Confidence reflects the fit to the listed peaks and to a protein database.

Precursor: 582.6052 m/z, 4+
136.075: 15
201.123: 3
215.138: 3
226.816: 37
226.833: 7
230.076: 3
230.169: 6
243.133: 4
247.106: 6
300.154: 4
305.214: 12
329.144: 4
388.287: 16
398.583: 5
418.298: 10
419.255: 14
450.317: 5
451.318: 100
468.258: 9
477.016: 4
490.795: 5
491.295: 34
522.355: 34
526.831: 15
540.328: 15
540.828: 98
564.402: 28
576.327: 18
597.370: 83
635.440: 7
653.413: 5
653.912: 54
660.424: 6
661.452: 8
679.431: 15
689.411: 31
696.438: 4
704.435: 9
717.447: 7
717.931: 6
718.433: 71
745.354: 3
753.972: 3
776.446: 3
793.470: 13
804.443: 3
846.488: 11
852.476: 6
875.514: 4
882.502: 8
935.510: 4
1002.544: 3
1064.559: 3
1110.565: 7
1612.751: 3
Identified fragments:
int(LE-CO) 215.138
int(ND) 230.076
int(LE) 243.133
cleaved tag 305.214
int(VND) 329.144
y(1) 451.318
b(3)^2 491.295
b(4)^2 540.828
y(2) 564.402
b(5)^2 597.370
b(6)^2 653.912
y(3) 679.431
b(7)^2 718.433
y(4)-NH3 776.446
y(4) 793.470
y(5)-NH3 875.514
b(10)^2 882.502
Assignment: (+304.21)-EDK(+304.21)VILEVNDLK(+304.21), probability 99%
Modifications: a TMTpro tag on the N-terminus, a TMTpro tag on K3 and a TMTpro tag on K12 | Molecular formula: C86[13C]21H182N18[15N]6O31 | Theoretical neutral mass: 2326.3929 Da | Precursor error: -0.5 ppm | Bond coverage: 9 of 11 | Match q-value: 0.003 | Protein: ABC-type dipeptide transport system, ATPase component (dppD, Q6MNM5) | Precursor neutral mass: 2326.392 Da | Stretches of unproven order: E1-K3

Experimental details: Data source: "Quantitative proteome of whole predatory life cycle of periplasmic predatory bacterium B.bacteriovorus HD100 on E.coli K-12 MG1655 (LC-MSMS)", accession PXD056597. This one is from Bdellovibrio bacteriovorus HD100. Sample conditions: strain: HD100 and K-12 MG1655; material: cell pellet; genotype: wild type; medium: Ca/HEPES buffer. Proteins were proteolysed with trypsin. The instrument used was Orbitrap Fusion Lumos.